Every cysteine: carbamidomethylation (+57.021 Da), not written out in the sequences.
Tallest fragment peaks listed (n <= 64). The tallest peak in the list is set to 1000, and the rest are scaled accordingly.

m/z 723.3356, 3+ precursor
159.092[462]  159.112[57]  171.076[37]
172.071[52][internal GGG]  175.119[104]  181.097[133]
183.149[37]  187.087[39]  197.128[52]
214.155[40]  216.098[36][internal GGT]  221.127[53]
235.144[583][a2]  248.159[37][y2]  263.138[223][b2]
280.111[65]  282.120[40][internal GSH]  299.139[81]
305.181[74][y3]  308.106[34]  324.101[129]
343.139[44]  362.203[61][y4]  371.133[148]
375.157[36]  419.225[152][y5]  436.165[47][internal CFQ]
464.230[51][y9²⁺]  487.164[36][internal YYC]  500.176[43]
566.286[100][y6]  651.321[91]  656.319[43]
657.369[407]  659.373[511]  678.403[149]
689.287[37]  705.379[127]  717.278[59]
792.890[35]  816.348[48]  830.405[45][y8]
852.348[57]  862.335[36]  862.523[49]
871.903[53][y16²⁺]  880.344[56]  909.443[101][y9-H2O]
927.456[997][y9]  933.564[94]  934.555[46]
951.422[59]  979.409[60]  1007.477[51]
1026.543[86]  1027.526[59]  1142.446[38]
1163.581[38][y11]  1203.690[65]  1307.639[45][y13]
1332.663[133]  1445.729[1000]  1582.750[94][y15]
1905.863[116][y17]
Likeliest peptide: VYYCFQGSHVPYTFGGGTK 0.99
Mods: only the fixed ones; Chemical formula: C101H138N24O28S; Theoretical neutral mass: 2166.9833 Da; Mass error: +0.8 ppm; Matched intensity: 37%; Bond coverage: 12 of 18; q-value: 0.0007; Specificity: one end was not made by the enzyme; Order not fixed by the main ion series: V1-Y2, F5-Q6, G7-S8, H9-V10, Y12-T13, T18-K19

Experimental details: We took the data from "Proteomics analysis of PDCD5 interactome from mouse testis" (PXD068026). The sample under study is from Mus musculus. Recorded for this sample: material: testis; genotype: wild type; extract: PDCD5 immunoprecipitate. Protease used: trypsin. Instrument | Q Exactive Plus. Charge deconvolution was applied to those fragments whose charge was readable.